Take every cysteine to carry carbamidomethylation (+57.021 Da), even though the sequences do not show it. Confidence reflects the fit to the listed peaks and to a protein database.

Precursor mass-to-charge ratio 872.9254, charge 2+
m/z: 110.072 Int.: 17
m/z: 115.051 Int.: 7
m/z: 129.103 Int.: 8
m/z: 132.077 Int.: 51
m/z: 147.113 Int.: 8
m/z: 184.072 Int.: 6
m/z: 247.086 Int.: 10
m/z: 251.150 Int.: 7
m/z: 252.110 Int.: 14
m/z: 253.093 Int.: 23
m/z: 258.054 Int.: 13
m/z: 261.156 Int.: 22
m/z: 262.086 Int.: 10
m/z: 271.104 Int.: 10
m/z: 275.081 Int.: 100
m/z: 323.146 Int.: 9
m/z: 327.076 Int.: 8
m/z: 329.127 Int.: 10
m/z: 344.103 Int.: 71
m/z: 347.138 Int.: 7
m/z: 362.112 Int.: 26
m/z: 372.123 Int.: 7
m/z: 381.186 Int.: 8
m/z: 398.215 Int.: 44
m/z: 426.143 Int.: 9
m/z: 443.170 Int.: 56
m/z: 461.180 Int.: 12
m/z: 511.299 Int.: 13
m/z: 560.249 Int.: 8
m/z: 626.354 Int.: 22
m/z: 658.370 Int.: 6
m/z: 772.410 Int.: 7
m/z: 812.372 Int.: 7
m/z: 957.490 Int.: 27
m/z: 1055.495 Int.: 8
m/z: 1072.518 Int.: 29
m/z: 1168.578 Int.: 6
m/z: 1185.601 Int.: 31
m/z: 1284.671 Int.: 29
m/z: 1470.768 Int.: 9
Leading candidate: NCSVVIDGQNFLHNK
How sure: 99%
Modifications: only the fixed ones; Molecular formula: C74H117N23O24S; Intensity explained: 78%; Bond coverage: 12 of 14; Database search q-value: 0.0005; Source protein: Uncharacterized protein LOC118276548 (LOC118276548, A0A9R0DF67); Protein positions: 21-35; Residues whose order the peaks leave open: N1-C2, G8-Q9
Peaks accounted for: 110.072 is H immonium, 129.103 is y1-H2O, 147.113 is y1, 247.086 is a2, 251.150 is internal LH, 252.110 is internal HN, 258.054 is b2-NH3, 261.156 is y2, 275.081 is b2, 329.127 is internal CSV-H2O, 344.103 is b3-H2O, 347.138 is internal CSV, 362.112 is b3, 381.186 is y3-NH3, 398.215 is y3, 443.170 is b4-H2O, 461.180 is b4, 511.299 is y4, 560.249 is b5, 658.370 is y5, 772.410 is y6, 957.490 is y8, 1055.495 is y9-NH3, 1072.518 is y9, 1168.578 is y10-NH3, 1185.601 is y10, 1284.671 is y11, 1470.768 is y13

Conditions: The study covers Spodoptera frugiperda and Trichoplusia ni. Experimental condition: strain: Sf21; material: cells; extract: tryptic peptides, high pH reversed-phase prefractionated; method: MaxQuant Andromeda peak list, HCD FTMS. Protease used: trypsin. Where isotope peaks gave a fragment's charge, it was converted to its singly charged m/z.